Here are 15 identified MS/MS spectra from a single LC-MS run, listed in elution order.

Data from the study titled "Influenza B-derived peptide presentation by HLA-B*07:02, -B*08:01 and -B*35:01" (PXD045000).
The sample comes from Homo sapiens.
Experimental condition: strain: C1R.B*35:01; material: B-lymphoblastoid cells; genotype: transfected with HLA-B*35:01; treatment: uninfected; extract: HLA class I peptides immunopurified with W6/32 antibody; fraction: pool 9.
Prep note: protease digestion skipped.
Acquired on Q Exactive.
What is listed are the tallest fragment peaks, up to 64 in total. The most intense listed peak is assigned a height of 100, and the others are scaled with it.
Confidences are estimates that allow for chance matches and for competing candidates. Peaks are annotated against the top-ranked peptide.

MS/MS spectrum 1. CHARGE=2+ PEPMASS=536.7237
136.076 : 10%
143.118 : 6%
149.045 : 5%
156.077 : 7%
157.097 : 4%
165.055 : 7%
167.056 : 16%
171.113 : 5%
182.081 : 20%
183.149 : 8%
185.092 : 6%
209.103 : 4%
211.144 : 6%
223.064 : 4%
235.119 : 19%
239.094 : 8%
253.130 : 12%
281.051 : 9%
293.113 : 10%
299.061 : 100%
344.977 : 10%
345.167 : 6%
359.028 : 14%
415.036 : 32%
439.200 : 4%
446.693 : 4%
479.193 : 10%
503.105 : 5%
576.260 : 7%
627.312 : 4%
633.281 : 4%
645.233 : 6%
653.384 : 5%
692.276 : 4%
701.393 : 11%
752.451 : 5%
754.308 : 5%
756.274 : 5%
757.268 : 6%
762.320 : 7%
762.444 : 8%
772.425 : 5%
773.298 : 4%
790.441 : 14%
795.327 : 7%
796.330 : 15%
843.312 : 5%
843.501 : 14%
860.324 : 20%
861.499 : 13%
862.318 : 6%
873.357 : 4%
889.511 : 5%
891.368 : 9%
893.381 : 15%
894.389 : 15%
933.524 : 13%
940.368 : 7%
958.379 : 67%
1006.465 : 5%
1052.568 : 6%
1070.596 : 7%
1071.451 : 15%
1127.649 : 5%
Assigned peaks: [(182.081, "y1 +Y"), (235.119, "b2 +HP"), (576.260, "b5 +PPM[+15.9949]"), (633.281, "b6 +G"), (762.320, "b7 +E"), (891.368, "b8 +E"), (293.113, "y2-18"), (873.357, "b8-18"), (136.076, "immonium Y")]
Candidate peptides: {"HPPPM[+15.9949]GEEY": "highly likely, 90%"}
PTMs: oxidation on M5; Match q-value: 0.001; Source protein: BTB/POZ domain-containing protein KCTD20 (KCTD20, Q7Z5Y7); Measured neutral mass: 1071.433 Da; Residues whose order the peaks leave open: H1-P2, P3-M5

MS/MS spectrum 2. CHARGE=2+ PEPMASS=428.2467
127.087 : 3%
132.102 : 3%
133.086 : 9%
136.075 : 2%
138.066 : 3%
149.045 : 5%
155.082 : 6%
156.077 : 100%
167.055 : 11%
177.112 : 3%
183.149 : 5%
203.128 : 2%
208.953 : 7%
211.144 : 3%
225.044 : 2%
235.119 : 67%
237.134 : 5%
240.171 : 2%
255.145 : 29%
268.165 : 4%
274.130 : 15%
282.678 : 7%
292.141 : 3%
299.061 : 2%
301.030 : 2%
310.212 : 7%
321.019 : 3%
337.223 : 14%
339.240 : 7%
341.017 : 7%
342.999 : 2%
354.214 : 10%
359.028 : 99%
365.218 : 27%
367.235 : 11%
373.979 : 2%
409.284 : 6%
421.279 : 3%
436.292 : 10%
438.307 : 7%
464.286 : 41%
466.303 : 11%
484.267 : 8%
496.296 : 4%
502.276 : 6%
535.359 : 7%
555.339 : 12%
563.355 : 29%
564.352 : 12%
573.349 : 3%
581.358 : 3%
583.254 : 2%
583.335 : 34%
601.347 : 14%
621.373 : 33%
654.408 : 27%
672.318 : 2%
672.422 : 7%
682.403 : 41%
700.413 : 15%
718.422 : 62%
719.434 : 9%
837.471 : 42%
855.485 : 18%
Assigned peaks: [(156.077, "y1 +H"), (255.145, "y2 +V"), (354.214, "y3 +V"), (564.352, "y5 +PI"), (282.678, "y5^2+"), (621.373, "y6 +G"), (718.422, "y7 +P"), (235.119, "b2 +HP"), (292.141, "b3 +G"), (502.276, "b5 +PI"), (601.347, "b6 +V"), (700.413, "b7 +V"), (138.066, "y1-18"), (237.134, "y2-18"), (274.130, "b3-18"), (484.267, "b5-18"), (583.335, "b6-18"), (682.403, "b7-18"), (573.349, "a6"), (672.422, "a7"), (855.485, "precursor"), (127.087, "internal-PG-28"), (155.082, "internal-PG"), (183.149, "internal-PI-28"), (211.144, "internal-PI"), (268.165, "internal-GPI"), (310.212, "internal-PIV"), (365.218, "internal-PGPI"), (367.235, "internal-GPIV"), (409.284, "internal-PIVV"), (464.286, "internal-PGPIV"), (563.355, "internal-PGPIVV")]
Candidate peptides: {"HPGPIVVH": "almost certain, 99%"}
PTMs: none; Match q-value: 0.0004; Source protein: Tyrosine-protein phosphatase non-receptor type 7 (PTPN7, P35236); Measured neutral mass: 854.479 Da; Residues whose order the peaks leave open: P4-I5

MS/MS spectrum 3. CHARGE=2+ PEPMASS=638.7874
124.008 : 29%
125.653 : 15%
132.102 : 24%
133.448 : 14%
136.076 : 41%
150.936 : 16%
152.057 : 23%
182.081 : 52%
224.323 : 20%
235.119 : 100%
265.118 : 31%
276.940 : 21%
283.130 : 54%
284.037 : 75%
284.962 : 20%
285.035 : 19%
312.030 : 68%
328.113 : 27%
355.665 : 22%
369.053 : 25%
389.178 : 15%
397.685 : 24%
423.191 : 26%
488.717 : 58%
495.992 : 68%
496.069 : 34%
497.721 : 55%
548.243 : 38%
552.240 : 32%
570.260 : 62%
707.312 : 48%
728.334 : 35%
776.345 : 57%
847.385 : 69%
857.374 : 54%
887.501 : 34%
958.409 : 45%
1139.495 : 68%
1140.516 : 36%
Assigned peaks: [(182.081, "y1 +Y"), (283.130, "y2 +T"), (1139.495, "y10"), (235.119, "b2 +HP"), (423.191, "b4 +TS"), (570.260, "b5 +F"), (707.312, "b6 +H"), (397.685, "b7^2+ +S"), (497.721, "b9^2+ +AE"), (548.243, "b10^2+ +T"), (265.118, "y2-18"), (552.240, "y5-18"), (776.345, "b7-18"), (847.385, "b8-18"), (488.717, "b9-18^2+"), (136.076, "immonium Y")]
Candidate peptides: {"HPTSFHSAETY": "almost certain, 99%"}
PTMs: none; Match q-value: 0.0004; Source protein: Sister chromatid cohesion protein PDS5 homolog A (PDS5A, Q29RF7); Measured neutral mass: 1275.560 Da; Residues whose order the peaks leave open: T3-S4, A8-E9

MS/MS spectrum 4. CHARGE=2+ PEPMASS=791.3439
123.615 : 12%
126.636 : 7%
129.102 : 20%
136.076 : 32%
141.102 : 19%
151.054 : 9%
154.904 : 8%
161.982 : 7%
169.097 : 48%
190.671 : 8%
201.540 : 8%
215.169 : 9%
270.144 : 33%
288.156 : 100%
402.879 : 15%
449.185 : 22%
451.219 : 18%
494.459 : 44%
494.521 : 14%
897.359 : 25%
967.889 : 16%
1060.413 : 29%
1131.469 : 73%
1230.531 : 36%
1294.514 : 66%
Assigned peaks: [(288.156, "y3 +PAT"), (451.219, "y4 +Y"), (897.359, "b8"), (449.185, "b8^2+"), (1060.413, "b9 +Y"), (1131.469, "b10 +A"), (1294.514, "b11 +Y"), (270.144, "y3-18"), (1230.531, "b11-64"), (141.102, "internal-PA-28"), (169.097, "internal-PA"), (136.076, "immonium Y")]
Candidate peptides: {"HNGM[+15.9949]NQQAYAYPAT": "highly likely, 90%"}
PTMs: oxidation on M4; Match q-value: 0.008; Source protein: Probable ATP-dependent RNA helicase DDX5 (DDX5, P17844); Measured neutral mass: 1580.673 Da; Residues whose order the peaks leave open: H1-A8, P12-T14

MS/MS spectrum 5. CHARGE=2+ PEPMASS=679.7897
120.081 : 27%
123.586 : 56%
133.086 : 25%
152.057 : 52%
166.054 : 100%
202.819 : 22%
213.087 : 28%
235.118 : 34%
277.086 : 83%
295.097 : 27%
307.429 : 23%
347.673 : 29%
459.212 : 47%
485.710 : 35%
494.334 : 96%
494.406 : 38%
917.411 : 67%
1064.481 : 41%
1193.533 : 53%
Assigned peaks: [(166.054, "y1 +M[+15.9949]"), (295.097, "y2 +E"), (235.118, "b2 +HP"), (459.212, "b4 +SH"), (917.411, "b8"), (1064.481, "b9 +F"), (1193.533, "b10 +E"), (277.086, "y2-18"), (120.081, "immonium F")]
Candidate peptides: {"HPSHLESEFEM[+15.9949]": "almost certain, 99%"}
PTMs: oxidation on M11; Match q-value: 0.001; Source protein: UPF0669 protein C6orf120 (C6orf120, Q7Z4R8); Measured neutral mass: 1357.565 Da; Residues whose order the peaks leave open: H1-P2, S3-H4, L5-E8

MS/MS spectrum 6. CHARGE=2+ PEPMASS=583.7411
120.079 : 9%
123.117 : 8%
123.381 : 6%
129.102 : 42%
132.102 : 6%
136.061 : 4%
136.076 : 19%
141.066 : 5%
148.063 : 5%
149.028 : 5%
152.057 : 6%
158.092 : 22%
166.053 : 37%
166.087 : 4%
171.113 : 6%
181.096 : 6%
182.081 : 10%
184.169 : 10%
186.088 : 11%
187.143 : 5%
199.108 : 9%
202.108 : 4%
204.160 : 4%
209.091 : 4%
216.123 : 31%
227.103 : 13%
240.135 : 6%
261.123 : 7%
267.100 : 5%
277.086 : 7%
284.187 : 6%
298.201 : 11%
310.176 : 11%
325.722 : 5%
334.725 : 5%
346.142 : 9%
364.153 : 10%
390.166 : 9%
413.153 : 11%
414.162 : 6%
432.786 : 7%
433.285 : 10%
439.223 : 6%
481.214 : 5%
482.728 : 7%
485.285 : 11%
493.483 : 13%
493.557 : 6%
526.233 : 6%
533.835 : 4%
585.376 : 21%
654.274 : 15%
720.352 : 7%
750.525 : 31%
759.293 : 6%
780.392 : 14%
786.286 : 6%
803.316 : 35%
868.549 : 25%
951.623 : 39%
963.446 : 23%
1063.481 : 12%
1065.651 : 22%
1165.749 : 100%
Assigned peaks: [(166.053, "y1 +M[+15.9949]"), (267.100, "y2 +T"), (364.153, "y3 +P"), (261.123, "b2 +YP"), (390.166, "b3 +E"), (803.316, "b7"), (346.142, "y3-18"), (759.293, "y7-18"), (786.286, "b7-17"), (136.076, "immonium Y")]
Candidate peptides: {"YPEPSDNPTM[+15.9949]": "almost certain, 99%"}
PTMs: oxidation on M10; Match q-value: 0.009; Source protein: Mitogen-activated protein kinase-binding protein 1 (MAPKBP1, O60336); Measured neutral mass: 1165.468 Da; Residues whose order the peaks leave open: Y1-P2, P4-N7

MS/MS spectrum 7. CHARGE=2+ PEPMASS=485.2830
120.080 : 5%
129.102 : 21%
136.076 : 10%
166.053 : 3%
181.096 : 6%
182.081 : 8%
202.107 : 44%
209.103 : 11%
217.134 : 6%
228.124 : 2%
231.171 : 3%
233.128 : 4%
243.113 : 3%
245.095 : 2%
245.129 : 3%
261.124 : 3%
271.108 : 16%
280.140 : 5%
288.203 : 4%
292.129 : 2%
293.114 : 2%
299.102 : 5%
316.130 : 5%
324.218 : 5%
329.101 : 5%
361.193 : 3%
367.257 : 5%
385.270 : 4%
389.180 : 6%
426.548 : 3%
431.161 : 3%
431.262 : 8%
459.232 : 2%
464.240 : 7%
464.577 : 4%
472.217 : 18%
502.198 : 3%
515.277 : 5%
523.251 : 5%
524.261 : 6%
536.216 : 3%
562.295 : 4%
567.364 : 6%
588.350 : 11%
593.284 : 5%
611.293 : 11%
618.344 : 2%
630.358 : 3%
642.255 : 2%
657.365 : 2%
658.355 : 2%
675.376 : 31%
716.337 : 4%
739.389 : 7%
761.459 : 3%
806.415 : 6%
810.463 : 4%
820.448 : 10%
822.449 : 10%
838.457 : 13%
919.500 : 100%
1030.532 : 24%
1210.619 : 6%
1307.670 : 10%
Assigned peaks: [(231.171, "y2 +VL"), (761.459, "y7"), (209.103, "b2 +HA"), (280.140, "b3 +A"), (524.261, "b5 +PF"), (611.293, "b6 +S"), (739.389, "b7 +K"), (838.457, "b8 +V"), (593.284, "b6-18"), (361.193, "b7-18^2+"), (820.448, "b8-18"), (810.463, "a8"), (120.080, "immonium F")]
Candidate peptides: {"HAAPFSKVL": "almost certain, 99%"}
PTMs: none; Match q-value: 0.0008; Measured neutral mass: 968.551 Da; Residues whose order the peaks leave open: H1-A2, P4-F5

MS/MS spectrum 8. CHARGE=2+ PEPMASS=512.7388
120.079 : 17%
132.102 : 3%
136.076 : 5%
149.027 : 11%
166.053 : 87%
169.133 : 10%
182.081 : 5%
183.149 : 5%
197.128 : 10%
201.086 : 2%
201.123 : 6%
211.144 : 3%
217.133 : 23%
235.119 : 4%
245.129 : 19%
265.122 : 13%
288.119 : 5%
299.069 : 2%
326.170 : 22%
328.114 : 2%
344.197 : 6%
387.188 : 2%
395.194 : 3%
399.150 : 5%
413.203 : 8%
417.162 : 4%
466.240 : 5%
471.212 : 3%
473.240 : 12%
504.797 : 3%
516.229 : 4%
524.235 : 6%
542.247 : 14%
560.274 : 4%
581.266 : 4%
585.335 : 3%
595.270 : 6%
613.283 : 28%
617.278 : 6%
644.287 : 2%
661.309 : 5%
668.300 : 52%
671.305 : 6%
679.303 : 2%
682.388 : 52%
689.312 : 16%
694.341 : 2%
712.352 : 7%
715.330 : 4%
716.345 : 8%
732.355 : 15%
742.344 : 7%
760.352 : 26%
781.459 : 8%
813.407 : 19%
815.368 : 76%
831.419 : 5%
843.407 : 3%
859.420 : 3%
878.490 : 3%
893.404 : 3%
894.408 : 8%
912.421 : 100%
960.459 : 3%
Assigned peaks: [(166.053, "y1 +M[+15.9949]"), (265.122, "y2 +V"), (245.129, "b2 +FP"), (344.197, "b3 +V"), (473.240, "b4 +E"), (560.274, "b5 +S"), (689.312, "b6 +E"), (760.352, "b7 +A"), (859.420, "b8 +V"), (201.123, "y2-64"), (617.278, "y6-64"), (716.345, "y7-64"), (671.305, "b6-18"), (742.344, "b7-18"), (217.133, "a2"), (732.355, "a7"), (831.419, "a8"), (288.119, "internal-SEA"), (326.170, "internal-PVE"), (387.188, "internal-SEAV"), (413.203, "internal-PVES"), (417.162, "internal-ESEA"), (542.247, "internal-PVESE"), (613.283, "internal-PVESEA"), (120.079, "immonium F")]
Candidate peptides: {"FPVESEAVM[+15.9949]": "almost certain, 99%"}
PTMs: oxidation on M9; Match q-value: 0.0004; Source protein: Steroid receptor RNA activator 1 (SRA1, Q9HD15); Measured neutral mass: 1023.463 Da; Residues whose order the peaks leave open: F1-P2

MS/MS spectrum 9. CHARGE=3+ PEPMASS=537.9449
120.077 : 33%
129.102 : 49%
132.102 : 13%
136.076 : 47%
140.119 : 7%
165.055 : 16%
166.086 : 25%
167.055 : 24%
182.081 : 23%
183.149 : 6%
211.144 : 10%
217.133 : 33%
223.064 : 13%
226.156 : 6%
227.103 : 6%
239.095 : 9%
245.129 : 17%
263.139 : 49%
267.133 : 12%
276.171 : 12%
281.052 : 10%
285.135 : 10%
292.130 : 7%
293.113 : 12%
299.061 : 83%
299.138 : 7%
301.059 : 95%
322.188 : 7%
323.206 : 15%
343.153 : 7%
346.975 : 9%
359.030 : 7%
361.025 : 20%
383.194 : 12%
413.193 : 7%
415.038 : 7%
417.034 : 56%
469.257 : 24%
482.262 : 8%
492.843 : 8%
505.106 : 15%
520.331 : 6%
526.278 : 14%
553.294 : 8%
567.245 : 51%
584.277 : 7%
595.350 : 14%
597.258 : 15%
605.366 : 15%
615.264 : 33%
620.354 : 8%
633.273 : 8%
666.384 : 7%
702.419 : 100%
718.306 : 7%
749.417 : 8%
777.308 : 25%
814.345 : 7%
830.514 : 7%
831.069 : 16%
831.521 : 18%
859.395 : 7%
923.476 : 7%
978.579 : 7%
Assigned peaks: [(166.086, "y1 +F"), (322.188, "y2 +R"), (469.257, "y3 +F"), (285.135, "b2 +HF"), (413.193, "b3 +Q"), (526.278, "b4 +L"), (923.476, "y7-64")]
Candidate peptides: {"HFQLVQM[+15.9949]KDFRF": "highly likely, 90%"}
PTMs: oxidation on M7; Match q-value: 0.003; Source protein: Golgi apparatus protein 1 (GLG1, Q92896); Measured neutral mass: 1610.813 Da; Residues whose order the peaks leave open: H1-F2, V5-D9

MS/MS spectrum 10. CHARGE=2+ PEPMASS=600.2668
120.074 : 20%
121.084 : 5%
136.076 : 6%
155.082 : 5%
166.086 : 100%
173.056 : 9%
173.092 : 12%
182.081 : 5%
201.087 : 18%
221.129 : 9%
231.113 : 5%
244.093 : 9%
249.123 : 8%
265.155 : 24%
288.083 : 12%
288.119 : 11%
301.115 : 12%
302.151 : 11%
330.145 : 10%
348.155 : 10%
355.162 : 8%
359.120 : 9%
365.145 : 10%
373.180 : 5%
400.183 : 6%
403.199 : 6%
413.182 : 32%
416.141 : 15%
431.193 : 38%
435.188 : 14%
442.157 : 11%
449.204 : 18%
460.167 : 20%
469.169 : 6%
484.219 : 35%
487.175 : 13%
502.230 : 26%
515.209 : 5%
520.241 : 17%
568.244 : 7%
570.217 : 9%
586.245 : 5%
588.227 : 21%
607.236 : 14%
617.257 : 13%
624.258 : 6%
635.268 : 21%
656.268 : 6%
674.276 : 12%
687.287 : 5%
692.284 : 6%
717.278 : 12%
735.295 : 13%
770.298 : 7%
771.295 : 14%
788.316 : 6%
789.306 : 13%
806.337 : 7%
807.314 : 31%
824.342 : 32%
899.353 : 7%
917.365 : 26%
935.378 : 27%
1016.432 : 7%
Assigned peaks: [(166.086, "y1 +F"), (265.155, "y2 +V"), (201.087, "b2 +EA"), (348.155, "b3 +F"), (449.204, "b4 +T"), (520.241, "b5 +A"), (635.268, "b6 +D"), (692.284, "b7 +G"), (807.314, "b8 +D"), (935.378, "b9 +Q"), (330.145, "b3-18"), (431.193, "b4-18"), (502.230, "b5-18"), (617.257, "b6-18"), (674.276, "b7-18"), (789.306, "b8-18"), (917.365, "b9-18"), (1016.432, "b10-18"), (173.092, "a2"), (173.056, "internal-DG"), (221.129, "internal-FT-28"), (231.113, "internal-FT-18"), (244.093, "internal-DQ"), (249.123, "internal-FT"), (288.083, "internal-DGD"), (288.119, "internal-TAD"), (301.115, "internal-GDQ"), (359.120, "internal-ADGD"), (400.183, "internal-GDQV"), (416.141, "internal-DGDQ"), (435.188, "internal-FTAD")]
Candidate peptides: {"EAFTADGDQVF": "almost certain, 99%"}
PTMs: none; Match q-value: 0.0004; Source protein: Structural maintenance of chromosomes protein 6 (SMC6, Q96SB8); Measured neutral mass: 1198.519 Da; Residues whose order the peaks leave open: E1-A2

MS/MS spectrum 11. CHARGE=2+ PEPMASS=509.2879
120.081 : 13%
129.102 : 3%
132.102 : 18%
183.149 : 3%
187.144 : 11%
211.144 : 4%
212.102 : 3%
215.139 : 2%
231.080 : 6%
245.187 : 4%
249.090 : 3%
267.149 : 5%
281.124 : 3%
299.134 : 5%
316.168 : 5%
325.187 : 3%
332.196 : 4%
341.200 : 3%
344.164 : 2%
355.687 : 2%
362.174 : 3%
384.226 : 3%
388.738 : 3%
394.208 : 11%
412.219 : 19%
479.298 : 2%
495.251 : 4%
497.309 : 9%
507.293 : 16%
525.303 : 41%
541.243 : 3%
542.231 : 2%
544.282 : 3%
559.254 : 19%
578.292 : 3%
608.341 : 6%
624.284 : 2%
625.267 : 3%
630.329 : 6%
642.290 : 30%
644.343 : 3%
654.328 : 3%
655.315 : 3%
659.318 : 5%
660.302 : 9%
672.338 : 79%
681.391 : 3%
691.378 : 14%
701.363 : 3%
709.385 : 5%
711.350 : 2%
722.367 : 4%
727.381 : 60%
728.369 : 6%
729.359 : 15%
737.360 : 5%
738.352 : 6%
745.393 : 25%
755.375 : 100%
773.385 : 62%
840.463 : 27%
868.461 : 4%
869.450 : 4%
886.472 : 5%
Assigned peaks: [(132.102, "y1 +L"), (245.187, "y2 +I"), (211.144, "b2 +IP"), (325.187, "b3 +N"), (412.219, "b4 +S"), (525.303, "b5 +I"), (672.338, "b6 +M[+15.9949]"), (773.385, "b7 +T"), (886.472, "b8 +I"), (394.208, "b4-18"), (507.293, "b5-18"), (608.341, "b6-64"), (654.328, "b6-18"), (655.315, "b6-17"), (709.385, "b7-64"), (755.375, "b7-18"), (868.461, "b8-18"), (869.450, "b8-17"), (183.149, "a2"), (384.226, "a4"), (497.309, "a5"), (644.343, "a6"), (745.393, "a7"), (187.144, "internal-TI-28"), (212.102, "internal-PN"), (215.139, "internal-TI"), (231.080, "internal-M[+15.9949]T-18"), (249.090, "internal-M[+15.9949]T"), (281.124, "internal-PNS-18"), (299.134, "internal-PNS"), (344.164, "internal-IM[+15.9949]T-18"), (362.174, "internal-IM[+15.9949]T"), (559.254, "internal-PNSIM[+15.9949]"), (660.302, "internal-PNSIM[+15.9949]T")]
Candidate peptides: {"IPNSIM[+15.9949]TIL": "almost certain, 98%"}
PTMs: oxidation on M6; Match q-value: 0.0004; Source protein: Symplekin (SYMPK, Q92797); Measured neutral mass: 1016.561 Da; Residues whose order the peaks leave open: I1-P2

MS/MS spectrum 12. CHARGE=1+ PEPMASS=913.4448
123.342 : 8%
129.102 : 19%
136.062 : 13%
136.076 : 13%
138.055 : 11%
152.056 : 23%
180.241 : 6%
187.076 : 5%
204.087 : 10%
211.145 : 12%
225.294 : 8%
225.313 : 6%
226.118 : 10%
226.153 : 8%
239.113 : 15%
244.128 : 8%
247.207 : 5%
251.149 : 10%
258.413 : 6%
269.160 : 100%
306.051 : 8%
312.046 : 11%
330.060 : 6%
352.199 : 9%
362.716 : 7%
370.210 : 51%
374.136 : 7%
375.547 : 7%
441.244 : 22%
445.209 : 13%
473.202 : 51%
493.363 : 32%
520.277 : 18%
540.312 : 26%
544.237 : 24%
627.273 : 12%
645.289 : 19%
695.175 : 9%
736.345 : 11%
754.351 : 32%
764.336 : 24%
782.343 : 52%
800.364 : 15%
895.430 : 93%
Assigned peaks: [(269.160, "y2 +HL"), (370.210, "y3 +T"), (441.244, "y4 +A"), (540.312, "y5 +V"), (374.136, "b3 +[-17.0265]-QFD"), (473.202, "b4 +V"), (544.237, "b5 +A"), (645.289, "b6 +T"), (782.343, "b7 +H"), (251.149, "y2-18"), (352.199, "y3-18"), (627.273, "b6-18"), (764.336, "b7-18"), (445.209, "a4"), (754.351, "a7"), (895.430, "precursor-18"), (239.113, "internal-TH")]
Candidate peptides: {"[-17.0265]-QFDVATHL": "almost certain, 99%"}
PTMs: cyclisation to pyroglutamate on the N-terminus; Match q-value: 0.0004; Source protein: Probable U3 small nucleolar RNA-associated protein 11 (UTP11, Q9Y3A2); Measured neutral mass: 912.438 Da; Residues whose order the peaks leave open: Q1-D3

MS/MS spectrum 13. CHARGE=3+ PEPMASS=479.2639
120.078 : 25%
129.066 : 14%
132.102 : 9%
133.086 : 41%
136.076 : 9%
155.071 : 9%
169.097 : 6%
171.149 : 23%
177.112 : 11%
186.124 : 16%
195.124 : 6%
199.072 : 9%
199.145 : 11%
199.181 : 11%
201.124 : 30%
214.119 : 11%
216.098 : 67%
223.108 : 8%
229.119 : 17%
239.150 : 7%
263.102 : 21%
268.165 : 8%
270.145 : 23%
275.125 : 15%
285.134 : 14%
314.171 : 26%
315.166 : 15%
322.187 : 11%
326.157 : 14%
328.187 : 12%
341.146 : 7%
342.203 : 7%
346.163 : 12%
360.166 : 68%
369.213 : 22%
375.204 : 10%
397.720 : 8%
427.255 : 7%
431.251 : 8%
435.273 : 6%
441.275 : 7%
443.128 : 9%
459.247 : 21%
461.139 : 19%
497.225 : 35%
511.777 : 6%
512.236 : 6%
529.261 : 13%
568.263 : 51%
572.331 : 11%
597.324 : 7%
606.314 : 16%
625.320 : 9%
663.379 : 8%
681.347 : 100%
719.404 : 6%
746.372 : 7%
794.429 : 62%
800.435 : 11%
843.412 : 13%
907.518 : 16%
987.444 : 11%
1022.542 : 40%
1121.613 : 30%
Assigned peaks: [(223.108, "y2 +FG"), (360.166, "y3 +H"), (497.225, "y4 +H"), (568.263, "y5 +A"), (681.347, "y6 +L"), (794.429, "y7 +I"), (397.720, "y7^2+"), (907.518, "y8 +I"), (1022.542, "y9 +D"), (511.777, "y9^2+"), (1121.613, "y10 +V"), (216.098, "b2 +TN"), (315.166, "b3 +V"), (529.261, "b5 +VD"), (199.072, "b2-17"), (512.236, "b5-17"), (625.320, "b6-17"), (171.149, "internal-VV-28"), (186.124, "internal-NV-28"), (199.145, "internal-VV"), (201.124, "internal-DI-28"), (214.119, "internal-NV"), (229.119, "internal-DI"), (275.125, "internal-HH"), (285.134, "internal-HF"), (314.171, "internal-VVD"), (322.187, "internal-LAH"), (328.187, "internal-VDI"), (342.203, "internal-DII"), (346.163, "internal-AHH"), (427.255, "internal-VVDI"), (435.273, "internal-ILAH"), (459.247, "internal-LAHH")]
Candidate peptides: {"TNVVDIILAHHFG": "almost certain, 99%"}
PTMs: none; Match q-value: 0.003; Source protein: Protein NDRG3 (NDRG3, Q9UGV2); Measured neutral mass: 1434.770 Da; Residues whose order the peaks leave open: T1-N2, F12-G13

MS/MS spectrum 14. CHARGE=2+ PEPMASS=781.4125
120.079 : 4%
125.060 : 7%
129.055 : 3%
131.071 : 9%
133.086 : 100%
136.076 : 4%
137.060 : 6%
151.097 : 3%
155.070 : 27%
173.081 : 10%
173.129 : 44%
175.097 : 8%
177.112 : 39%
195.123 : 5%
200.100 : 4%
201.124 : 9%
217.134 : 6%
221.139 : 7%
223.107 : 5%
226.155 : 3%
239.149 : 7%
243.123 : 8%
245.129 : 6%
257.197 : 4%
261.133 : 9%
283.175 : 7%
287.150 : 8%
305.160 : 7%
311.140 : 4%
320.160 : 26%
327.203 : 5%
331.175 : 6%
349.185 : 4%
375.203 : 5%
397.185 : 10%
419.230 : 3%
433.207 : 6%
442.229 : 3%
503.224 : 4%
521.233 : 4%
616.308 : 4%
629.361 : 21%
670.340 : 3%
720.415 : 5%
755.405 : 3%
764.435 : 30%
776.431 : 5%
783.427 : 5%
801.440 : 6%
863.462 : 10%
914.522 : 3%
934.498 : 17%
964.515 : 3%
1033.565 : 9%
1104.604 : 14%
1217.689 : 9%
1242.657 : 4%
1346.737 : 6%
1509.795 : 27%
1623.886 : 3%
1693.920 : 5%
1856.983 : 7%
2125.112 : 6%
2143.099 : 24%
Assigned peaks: [(223.107, "y2 +FG"), (320.160, "y3 +P"), (801.440, "b8"), (914.522, "b9 +I"), (1242.657, "b12 +AQE"), (442.229, "b5-18"), (783.427, "b8-18"), (120.079, "immonium F")]
Candidate peptides: {"IGTSTIEVIAQEPFG": "highly likely, 90%"}
PTMs: none; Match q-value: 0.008; Source protein: Nuclear pore membrane glycoprotein 210 (NUP210, Q8TEM1); Measured neutral mass: 1560.810 Da; Residues whose order the peaks leave open: I1-V8, A10-E12, F14-G15

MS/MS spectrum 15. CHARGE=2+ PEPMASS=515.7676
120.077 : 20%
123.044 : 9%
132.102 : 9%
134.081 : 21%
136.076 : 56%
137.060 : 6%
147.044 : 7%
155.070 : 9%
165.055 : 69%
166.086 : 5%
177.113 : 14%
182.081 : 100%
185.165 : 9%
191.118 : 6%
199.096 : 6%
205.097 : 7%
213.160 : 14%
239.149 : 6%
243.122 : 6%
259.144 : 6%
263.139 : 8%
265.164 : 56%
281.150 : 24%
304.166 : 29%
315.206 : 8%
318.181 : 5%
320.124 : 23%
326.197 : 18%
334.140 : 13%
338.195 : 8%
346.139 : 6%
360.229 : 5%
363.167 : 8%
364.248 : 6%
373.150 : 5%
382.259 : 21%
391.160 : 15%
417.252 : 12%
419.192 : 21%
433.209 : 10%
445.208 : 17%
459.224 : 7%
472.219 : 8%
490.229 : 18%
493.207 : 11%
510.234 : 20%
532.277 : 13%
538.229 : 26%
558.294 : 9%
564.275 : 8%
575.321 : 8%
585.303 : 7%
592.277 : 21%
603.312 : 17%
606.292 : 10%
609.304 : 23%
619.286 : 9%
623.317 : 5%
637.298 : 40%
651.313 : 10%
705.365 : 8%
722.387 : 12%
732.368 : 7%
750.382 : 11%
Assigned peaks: [(182.081, "y1 +Y"), (281.150, "y2 +V"), (334.140, "b3 +FAD"), (391.160, "b4 +G"), (538.229, "b5 +F"), (637.298, "b6 +V"), (750.382, "b7 +L"), (263.139, "y2-18"), (373.150, "b4-18"), (619.286, "b6-18"), (732.368, "b7-18"), (191.118, "a2"), (363.167, "a4"), (510.234, "a5"), (609.304, "a6"), (722.387, "a7"), (304.166, "internal-GFV"), (320.124, "internal-DGF"), (360.229, "internal-FVL"), (417.252, "internal-GFVL"), (419.192, "internal-DGFV"), (136.076, "immonium Y")]
Candidate peptides: {"FADGFVLVY": "almost certain, 99%"}
PTMs: none; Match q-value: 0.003; Source protein: NF-kappa-B inhibitor-interacting Ras-like protein 1 (NKIRAS1, Q9NYS0); Measured neutral mass: 1029.521 Da; Residues whose order the peaks leave open: F1-D3